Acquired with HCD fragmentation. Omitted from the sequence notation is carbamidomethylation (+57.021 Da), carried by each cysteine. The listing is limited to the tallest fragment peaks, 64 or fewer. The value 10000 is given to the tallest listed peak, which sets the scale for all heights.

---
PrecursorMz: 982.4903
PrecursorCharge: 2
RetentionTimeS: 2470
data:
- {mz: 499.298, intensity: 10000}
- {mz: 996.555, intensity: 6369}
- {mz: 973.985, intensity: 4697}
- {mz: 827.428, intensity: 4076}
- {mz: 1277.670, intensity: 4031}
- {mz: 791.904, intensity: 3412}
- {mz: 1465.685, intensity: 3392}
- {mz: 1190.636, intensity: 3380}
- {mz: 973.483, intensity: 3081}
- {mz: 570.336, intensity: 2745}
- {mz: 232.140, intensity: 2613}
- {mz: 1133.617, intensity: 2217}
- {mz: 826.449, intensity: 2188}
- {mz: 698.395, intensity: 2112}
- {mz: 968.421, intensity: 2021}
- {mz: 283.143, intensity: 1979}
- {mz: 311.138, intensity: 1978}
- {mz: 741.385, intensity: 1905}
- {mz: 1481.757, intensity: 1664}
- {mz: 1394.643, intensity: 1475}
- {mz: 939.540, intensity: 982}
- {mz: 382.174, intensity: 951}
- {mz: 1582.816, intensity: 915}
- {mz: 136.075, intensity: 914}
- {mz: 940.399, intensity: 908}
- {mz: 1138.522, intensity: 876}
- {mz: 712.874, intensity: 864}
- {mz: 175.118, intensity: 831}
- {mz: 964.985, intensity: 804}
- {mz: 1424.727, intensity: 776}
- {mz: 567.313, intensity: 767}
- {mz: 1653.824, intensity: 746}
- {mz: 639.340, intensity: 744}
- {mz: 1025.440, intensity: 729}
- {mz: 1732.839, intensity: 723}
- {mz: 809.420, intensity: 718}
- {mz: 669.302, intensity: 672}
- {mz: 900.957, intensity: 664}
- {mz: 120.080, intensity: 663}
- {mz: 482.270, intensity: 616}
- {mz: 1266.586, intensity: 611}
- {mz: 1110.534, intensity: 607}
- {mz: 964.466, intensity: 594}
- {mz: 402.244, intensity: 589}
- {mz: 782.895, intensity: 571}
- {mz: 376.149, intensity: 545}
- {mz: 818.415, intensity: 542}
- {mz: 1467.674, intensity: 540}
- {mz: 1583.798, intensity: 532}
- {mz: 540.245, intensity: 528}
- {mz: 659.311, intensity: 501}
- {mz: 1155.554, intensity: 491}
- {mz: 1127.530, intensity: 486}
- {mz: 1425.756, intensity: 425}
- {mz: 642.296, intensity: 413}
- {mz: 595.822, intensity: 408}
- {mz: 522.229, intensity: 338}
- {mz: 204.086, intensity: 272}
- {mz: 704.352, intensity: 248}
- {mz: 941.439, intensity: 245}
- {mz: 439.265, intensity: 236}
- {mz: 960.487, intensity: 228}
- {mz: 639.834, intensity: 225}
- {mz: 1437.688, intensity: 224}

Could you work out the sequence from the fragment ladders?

Taking the precursor at m/z 982.4903 with its charge of 2+, we get a neutral mass of 1962.966 Da.

y ions in order from the C-terminus, measured from water plus a proton (19.018):
y1 175.118: +156.100 = R
y2 232.140: +57.022 = G
y4 402.244: +170.104 = a gap that fits A + V, or G + L/I (order open)
y5 499.298: +97.054 = P
y6 570.336: +71.038 = A
y7 698.395: +128.059 = Q
y8 826.449: +128.054 = Q
y9 939.540: +113.091 = L/I
y10 996.555: +57.015 = G
y11 1133.617: +137.062 = H
y12 1190.636: +57.019 = G
y13 1277.670: +87.034 = S
y14 1424.727: +147.057 = F
y15 1481.757: +57.030 = G
y16 1582.816: +101.059 = T
Delta (MH+ - last y): 381.16 = a gap, left open

The b series goes from the N-terminus, and its starting value is a proton (1.007):
b2 311.138: +310.131 = a gap that fits F + Y (order open)
b3 382.174: +71.036 = A
b5 540.245: +158.071 = a gap that fits A + S, or G + T (order open)
b ion 968.421: +428.176 = a gap, left open
b ion 1025.440: +57.019 = G
b ion 1138.522: +113.082 = L/I
b ion 1266.586: +128.064 = Q
b ion 1394.643: +128.057 = Q
b ion 1465.685: +71.042 = A
b ion 1732.839: +267.154 = a gap, left open
Last b -> MH+ - H2O (whole peptide): 213.12 = a gap that fits G + R, or N + V (order open)

Combined: (310.131 Da)ATGFSGHGLQQAP(170.104 Da)GR. These steps give only the mass of each gap. Read L as L or I.

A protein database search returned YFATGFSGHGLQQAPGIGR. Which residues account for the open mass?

310.131: YF, 310.132 by calculation
170.104: GI, 170.106 by calculation
Peptide mass: 1962.970 Da (calculated).

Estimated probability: 99%
What each peak is: 120.08: immonium F, 136.08: immonium Y, 175.12: y1, 232.14: y2, 283.14: a2, 311.14: b2, 382.17: b3, 402.24: y4, 482.27: y5-NH3, 499.30: y5, 522.23: b5-H2O, 540.25: b5, 567.31: y11^2+, 570.34: y6, 595.82: y12^2+, 639.34: y13^2+, 669.30: b6-H2O, 698.40: y7, 704.35: y14-NH3^2+, 712.87: y14^2+, 741.39: y15^2+, 782.90: y16-H2O^2+, 791.90: y16^2+, 809.42: y8-NH3, 818.42: y17-H2O^2+, 826.45: y8, 827.43: y17^2+, 900.96: y18^2+, 939.54: y9, 968.42: b9, 973.48: precursor-H2O^2+, 973.99: precursor-NH3^2+, 996.56: y10, 1025.44: b10, 1110.53: a11, 1133.62: y11, 1138.52: b11, 1190.64: y12, 1266.59: b12, 1277.67: y13, 1394.64: b13, 1424.73: y14, 1437.69: a14, 1465.69: b14, 1481.76: y15, 1582.82: y16, 1653.82: y17, 1732.84: b17